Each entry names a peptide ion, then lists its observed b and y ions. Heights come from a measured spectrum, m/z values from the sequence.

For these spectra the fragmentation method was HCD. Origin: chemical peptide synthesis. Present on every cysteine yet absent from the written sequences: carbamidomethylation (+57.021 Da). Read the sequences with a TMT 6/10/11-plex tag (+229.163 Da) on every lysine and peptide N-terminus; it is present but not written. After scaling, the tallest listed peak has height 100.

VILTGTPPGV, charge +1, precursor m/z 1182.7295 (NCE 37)
175.108;1 "y2", 272.160;53 "y3", 329.239;100 "b1", 369.213;84 "y4", 442.323;91 "b2", 555.407;58 "b3", 656.454;32 "b4", 713.476;48 "b5",
814.524;22 "b6"

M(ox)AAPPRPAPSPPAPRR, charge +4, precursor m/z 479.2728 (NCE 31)
175.119;27 "y1", 214.640;12 "y3(2+)", 293.172;1 "y8(3+)", 298.685;7 "y5(2+)", 347.211;48 "y6(2+)", 349.202;3 "y10(3+)", 377.206;5 "b1", 428.273;30 "y3",
433.586;3 "y12(3+)", 435.247;19 "b6(2+)", 439.254;27 "y8(2+)", 448.243;15 "b2", 465.937;15 "y13(3+)", 489.616;7 "y14(3+)", 499.310;12 "y4", 513.295;32 "y15(3+)",
519.280;45 "b3", 523.299;81 "y10(2+)", 580.657;4 "b15(3+)", 596.363;49 "y5", 611.334;100 "b10(2+)", 649.876;3 "y12(2+)", 693.415;7 "y6", 698.402;18 "y13(2+)",
733.921;4 "y14(2+)", 743.906;4 "b13(2+)", 769.439;10 "y15(2+)", 780.448;3 "y7", 877.500;1 "y8"

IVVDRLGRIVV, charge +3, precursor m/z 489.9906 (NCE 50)
118.086;10 "y1", 217.155;7 "y2", 343.254;100 "b1", 406.763;16 "b5(2+)", 442.323;76 "b2", 463.305;2 "b6(2+)", 464.290;5 "y8(2+)", 486.340;2 "y4",
491.816;8 "b7(2+)", 513.825;5 "y9(2+)", 541.391;16 "b3", 543.361;15 "y5", 563.359;2 "y10(2+)", 656.418;27 "b4", 982.625;2 "b7"

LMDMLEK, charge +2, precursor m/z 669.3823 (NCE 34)
343.254;53 "b1", 376.276;51 "y1", 474.295;22 "b2", 505.318;29 "y2", 589.322;100 "b3", 618.402;22 "y3", 720.362;33 "b4", 749.443;58 "y4",
833.446;23 "b5", 864.470;21 "y5", 962.489;22 "b6", 995.510;33 "y6"

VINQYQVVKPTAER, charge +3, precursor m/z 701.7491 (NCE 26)
175.119;57 "y1", 329.239;32 "b1", 375.199;3 "y3", 442.323;17 "b2", 465.782;12 "y6(2+)", 515.316;19 "y7(2+)", 556.366;9 "b3", 564.851;12 "y8(2+)",
573.299;45 "y5", 628.880;14 "y9(2+)", 684.424;36 "b4", 710.411;12 "y10(2+)", 765.974;100 "b9(2+)", 831.462;20 "y12(2+)", 847.488;12 "b5", 888.004;38 "y13(2+)",
900.543;4 "b12(2+)", 930.557;13 "y6", 965.064;51 "b13(2+)", 975.546;36 "b6", 1029.625;14 "y7", 1074.615;7 "b7", 1173.683;3 "b8", 1256.752;5 "y9"

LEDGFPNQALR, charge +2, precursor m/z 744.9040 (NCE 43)
175.119;90 "y1", 288.203;11 "y2", 343.254;40 "b1", 359.240;13 "y3", 472.297;27 "b2", 487.299;9 "y4", 587.324;66 "b3", 601.342;3 "y5",
644.345;65 "b4", 698.394;27 "y6", 791.414;93 "b5", 845.463;7 "y7", 902.484;100 "y8", 1002.509;16 "b7", 1017.511;10 "y9", 1130.568;4 "b8",
1146.554;8 "y10"

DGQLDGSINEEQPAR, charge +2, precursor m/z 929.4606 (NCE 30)
175.119;14 "y1", 343.209;10 "y3", 345.197;31 "b1", 402.219;7 "b2", 471.267;17 "y4", 530.277;28 "b3", 600.310;14 "y5", 643.361;28 "b4",
758.388;100 "b5", 815.410;3 "b6", 843.396;3 "y7", 902.442;7 "b7", 1015.526;3 "b8", 1100.533;90 "y10", 1129.569;3 "b9", 1215.560;21 "y11",
1258.611;3 "b10", 1387.654;7 "b11", 1513.724;7 "y14", 1515.712;7 "b12", 1683.802;3 "b14"

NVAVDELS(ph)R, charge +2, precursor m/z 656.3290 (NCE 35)
175.119;21 "y1", 344.213;28 "b1", 443.282;29 "b2", 514.319;32 "b3", 613.387;26 "b4", 728.414;100 "b5", 857.457;37 "b6", 970.541;5 "b7"